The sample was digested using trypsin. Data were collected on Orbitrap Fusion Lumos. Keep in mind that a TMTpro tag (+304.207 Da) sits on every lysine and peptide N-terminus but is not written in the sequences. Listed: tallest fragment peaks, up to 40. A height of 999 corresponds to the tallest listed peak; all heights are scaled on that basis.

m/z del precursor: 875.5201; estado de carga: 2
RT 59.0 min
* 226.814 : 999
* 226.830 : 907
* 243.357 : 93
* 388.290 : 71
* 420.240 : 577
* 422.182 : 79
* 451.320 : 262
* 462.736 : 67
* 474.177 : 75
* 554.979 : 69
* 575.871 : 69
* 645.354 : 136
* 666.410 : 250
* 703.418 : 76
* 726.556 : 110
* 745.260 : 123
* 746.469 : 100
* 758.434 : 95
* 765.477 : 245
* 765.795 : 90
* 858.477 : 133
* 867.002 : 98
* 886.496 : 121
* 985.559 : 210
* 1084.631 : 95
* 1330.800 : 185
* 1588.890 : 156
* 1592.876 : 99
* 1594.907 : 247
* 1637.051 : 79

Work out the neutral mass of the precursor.
1749.026 Da, calculated as (m/z − 1.00728) × 2.

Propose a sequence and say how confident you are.
  DPQLQVVTNK 99%

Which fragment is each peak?
- b(1), 420.240
- y(1), 451.320
- y(3), 666.410
- y(4), 765.477
- b(6), 985.559
- y(9), 1330.800
- b(3), 645.354
- b(5), 886.496
- prec-NH3^2, 867.002
- b(4), 758.434
- b(7), 1084.631